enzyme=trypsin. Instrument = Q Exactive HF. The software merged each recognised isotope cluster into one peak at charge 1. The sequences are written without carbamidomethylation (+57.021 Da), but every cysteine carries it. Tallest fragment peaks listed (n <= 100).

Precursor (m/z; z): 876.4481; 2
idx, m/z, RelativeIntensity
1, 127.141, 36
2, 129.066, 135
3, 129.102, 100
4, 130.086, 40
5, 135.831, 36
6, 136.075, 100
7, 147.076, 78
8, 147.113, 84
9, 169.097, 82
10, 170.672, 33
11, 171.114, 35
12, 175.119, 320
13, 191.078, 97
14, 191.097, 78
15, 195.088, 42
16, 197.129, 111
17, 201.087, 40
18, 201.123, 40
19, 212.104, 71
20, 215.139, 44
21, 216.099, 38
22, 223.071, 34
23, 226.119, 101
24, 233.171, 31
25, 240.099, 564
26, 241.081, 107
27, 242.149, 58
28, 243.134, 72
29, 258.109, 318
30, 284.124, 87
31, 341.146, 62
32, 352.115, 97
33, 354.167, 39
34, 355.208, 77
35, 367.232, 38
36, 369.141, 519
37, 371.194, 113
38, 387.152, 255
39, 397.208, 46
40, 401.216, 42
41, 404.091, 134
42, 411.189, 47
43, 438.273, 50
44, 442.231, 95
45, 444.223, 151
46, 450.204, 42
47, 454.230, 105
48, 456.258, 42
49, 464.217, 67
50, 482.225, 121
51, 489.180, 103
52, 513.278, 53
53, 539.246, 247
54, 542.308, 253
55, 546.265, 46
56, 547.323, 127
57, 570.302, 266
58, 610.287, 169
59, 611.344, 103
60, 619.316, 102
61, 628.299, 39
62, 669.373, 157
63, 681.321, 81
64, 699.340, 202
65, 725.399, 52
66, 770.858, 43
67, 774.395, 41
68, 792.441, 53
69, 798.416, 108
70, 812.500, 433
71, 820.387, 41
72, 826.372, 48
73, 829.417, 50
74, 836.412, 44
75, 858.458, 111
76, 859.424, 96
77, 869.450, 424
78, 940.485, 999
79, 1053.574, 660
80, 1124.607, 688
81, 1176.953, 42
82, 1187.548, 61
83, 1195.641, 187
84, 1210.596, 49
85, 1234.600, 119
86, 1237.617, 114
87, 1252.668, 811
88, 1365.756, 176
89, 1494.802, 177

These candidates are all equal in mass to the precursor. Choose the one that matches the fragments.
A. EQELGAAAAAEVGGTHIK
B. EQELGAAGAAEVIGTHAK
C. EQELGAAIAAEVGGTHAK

Option C: EQELGAAIAAEVGGTHAK. Matched fragment ions of the b and y series: 12 for A, 14 for B and 19 for C.

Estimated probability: 99%
Ion assignments: 129.066 [GA internal], 129.102 [y1-H2O+], 130.086 [y1-NH3+], 147.113 [y1+], 171.114 [LG internal], 201.087 [AE internal], 201.123 [y2-NH3+], 215.139 [EL-CO internal], 216.099 [GGT internal], 240.099 [b2-H2O+], 241.081 [b2-NH3+], 242.149 [LGA internal], 243.134 [EL internal], 258.109 [b2+], 355.208 [y3+], 369.141 [b3-H2O+], 371.194 [QEL internal], 387.152 [b3+], 456.258 [y4+], 482.225 [b4-H2O+], 513.278 [y5+], 539.246 [b5-H2O+], 570.302 [y6+], 610.287 [b6-H2O+], 628.299 [b6+], 669.373 [y7+], 681.321 [b7-H2O+], 699.340 [b7+], 798.416 [y8+], 869.450 [y9+], 940.485 [y10+], 1053.574 [y11+], 1124.607 [y12+], 1195.641 [y13+], 1252.668 [y14+], 1365.756 [y15+], 1494.802 [y16+]